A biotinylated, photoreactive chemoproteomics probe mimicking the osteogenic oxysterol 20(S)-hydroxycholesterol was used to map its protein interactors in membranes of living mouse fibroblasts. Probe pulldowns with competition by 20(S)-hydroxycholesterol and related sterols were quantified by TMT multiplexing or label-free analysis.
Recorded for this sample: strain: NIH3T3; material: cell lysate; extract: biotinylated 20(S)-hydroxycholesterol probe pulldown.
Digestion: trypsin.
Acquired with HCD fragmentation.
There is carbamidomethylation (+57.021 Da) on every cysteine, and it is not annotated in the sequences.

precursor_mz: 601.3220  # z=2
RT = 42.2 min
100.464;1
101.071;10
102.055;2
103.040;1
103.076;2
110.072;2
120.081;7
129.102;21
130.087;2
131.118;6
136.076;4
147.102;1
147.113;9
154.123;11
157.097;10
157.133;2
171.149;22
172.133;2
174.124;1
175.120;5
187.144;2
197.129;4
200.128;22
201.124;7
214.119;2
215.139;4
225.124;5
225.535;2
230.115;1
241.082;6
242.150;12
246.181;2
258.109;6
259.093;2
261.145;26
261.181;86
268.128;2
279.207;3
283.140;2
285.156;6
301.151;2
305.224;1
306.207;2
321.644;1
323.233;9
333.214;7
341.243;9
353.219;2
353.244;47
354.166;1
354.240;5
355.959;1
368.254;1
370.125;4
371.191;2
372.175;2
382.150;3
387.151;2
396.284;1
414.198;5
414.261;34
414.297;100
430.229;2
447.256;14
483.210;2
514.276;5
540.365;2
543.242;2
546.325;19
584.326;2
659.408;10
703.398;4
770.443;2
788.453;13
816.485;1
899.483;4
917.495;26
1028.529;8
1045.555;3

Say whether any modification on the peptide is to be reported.
Yes. To be listed: carbamylation on the N-terminus.

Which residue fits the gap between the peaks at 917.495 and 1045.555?
The gap is 128.060, which matches glutamine (Q), residue mass 128.059.

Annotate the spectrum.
{"imm. Q": 101.071, "imm. E": 102.055, "a1": 129.102, "y1-NH3": 130.087, "y1": 147.113, "b1": 157.097, "y2": 246.181, "b2-NH3": 268.128, "internal-VNS-H2O": 283.140, "b2": 285.156, "internal-VNS": 301.151, "y3": 333.214, "internal-EEI-H2O": 354.166, "internal-EEI": 372.175, "internal-QEE": 387.151, "b3": 414.198, "y4-NH3": 430.229, "y4": 447.256, "y9-H2O++": 514.276, "b4": 543.242, "y5": 546.325, "y6": 659.408, "y7-H2O": 770.443, "y7": 788.453, "y8-H2O": 899.483, "y8": 917.495, "y9-NH3": 1028.529, "y9": 1045.555}

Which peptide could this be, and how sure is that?
[Carbamyl]-LQEEIVNSVK, 90%

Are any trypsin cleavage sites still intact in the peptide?
No missed cleavages.

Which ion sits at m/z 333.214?
The peak at m/z 333.214 belongs to y3, i.e. the last 3 residues (SVK), charge 1+.

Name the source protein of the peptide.
Iron-sulfur clusters transporter ABCB7, mitochondrial (Abcb7, Q61102), residues 736 to 745.

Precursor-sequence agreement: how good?
Compared with the calculated m/z (601.3248), the error amounts to -4.6 ppm.